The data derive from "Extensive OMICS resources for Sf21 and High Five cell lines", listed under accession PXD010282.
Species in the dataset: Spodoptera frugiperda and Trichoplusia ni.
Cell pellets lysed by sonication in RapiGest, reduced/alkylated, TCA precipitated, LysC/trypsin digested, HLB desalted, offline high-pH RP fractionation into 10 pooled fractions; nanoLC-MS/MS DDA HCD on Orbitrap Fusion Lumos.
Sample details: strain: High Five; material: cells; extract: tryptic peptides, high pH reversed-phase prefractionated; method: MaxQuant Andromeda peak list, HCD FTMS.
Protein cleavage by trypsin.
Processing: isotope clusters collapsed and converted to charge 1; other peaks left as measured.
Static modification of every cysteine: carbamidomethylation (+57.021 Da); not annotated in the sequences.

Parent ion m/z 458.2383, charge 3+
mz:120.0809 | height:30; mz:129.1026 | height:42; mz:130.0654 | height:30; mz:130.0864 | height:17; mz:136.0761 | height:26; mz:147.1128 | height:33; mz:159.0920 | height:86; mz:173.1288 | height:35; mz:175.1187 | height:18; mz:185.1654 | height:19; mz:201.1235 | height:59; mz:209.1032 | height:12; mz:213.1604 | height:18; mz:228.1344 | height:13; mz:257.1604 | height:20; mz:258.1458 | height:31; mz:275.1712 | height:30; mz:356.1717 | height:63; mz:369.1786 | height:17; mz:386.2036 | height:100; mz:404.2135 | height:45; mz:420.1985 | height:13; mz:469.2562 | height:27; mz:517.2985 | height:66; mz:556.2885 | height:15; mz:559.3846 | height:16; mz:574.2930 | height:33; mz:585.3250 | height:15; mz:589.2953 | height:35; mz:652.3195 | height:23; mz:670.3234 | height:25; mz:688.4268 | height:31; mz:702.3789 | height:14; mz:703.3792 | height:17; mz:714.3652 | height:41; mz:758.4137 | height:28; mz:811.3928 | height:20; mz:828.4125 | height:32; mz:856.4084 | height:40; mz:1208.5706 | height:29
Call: FAHISNWIEQK [high, 99%]
Modified residues: none
Elemental formula: C64H93N17O17
Calculated monoisotopic mass: 1371.6935 Da
Precursor mass error: -0.3 ppm
Intensity explained: 66%
Bonds covered: 8 of 10
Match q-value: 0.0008
Source protein: LOW QUALITY PROTEIN: testis-expressed protein 2-like (LOC113492028, A0A7E5V9Z7)
Position in protein: 1143-1153
Measured neutral mass: 1371.693 Da
Residues whose order the peaks leave open: F1-H3
Peak annotations:
mz:120.0809 | height:30 | annotation:F immonium; mz:129.1026 | height:42 | annotation:y1-H2O; mz:130.0654 | height:30 | annotation:?; mz:130.0864 | height:17 | annotation:y1-NH3; mz:136.0761 | height:26 | annotation:?; mz:147.1128 | height:33 | annotation:y1; mz:159.0920 | height:86 | annotation:W immonium; mz:173.1288 | height:35 | annotation:int. IS-CO; mz:175.1187 | height:18 | annotation:?; mz:185.1654 | height:19 | annotation:?; mz:201.1235 | height:59 | annotation:int. IS; mz:209.1032 | height:12 | annotation:int. AH; mz:213.1604 | height:18 | annotation:?; mz:228.1344 | height:13 | annotation:?; mz:257.1604 | height:20 | annotation:y2-H2O; mz:258.1458 | height:31 | annotation:y2-NH3; mz:275.1712 | height:30 | annotation:y2; mz:356.1717 | height:63 | annotation:b3; mz:369.1786 | height:17 | annotation:?; mz:386.2036 | height:100 | annotation:y3-H2O; mz:404.2135 | height:45 | annotation:y3; mz:420.1985 | height:13 | annotation:b7-NH3^2+; mz:469.2562 | height:27 | annotation:b4; mz:517.2985 | height:66 | annotation:y4; mz:556.2885 | height:15 | annotation:b5; mz:559.3846 | height:16 | annotation:?; mz:574.2930 | height:33 | annotation:?; mz:585.3250 | height:15 | annotation:?; mz:589.2953 | height:35 | annotation:?; mz:652.3195 | height:23 | annotation:b6-H2O; mz:670.3234 | height:25 | annotation:?; mz:688.4268 | height:31 | annotation:?; mz:702.3789 | height:14 | annotation:?; mz:703.3792 | height:17 | annotation:y5; mz:714.3652 | height:41 | annotation:?; mz:758.4137 | height:28 | annotation:?; mz:811.3928 | height:20 | annotation:?; mz:828.4125 | height:32 | annotation:a7; mz:856.4084 | height:40 | annotation:b7; mz:1208.5706 | height:29 | annotation:?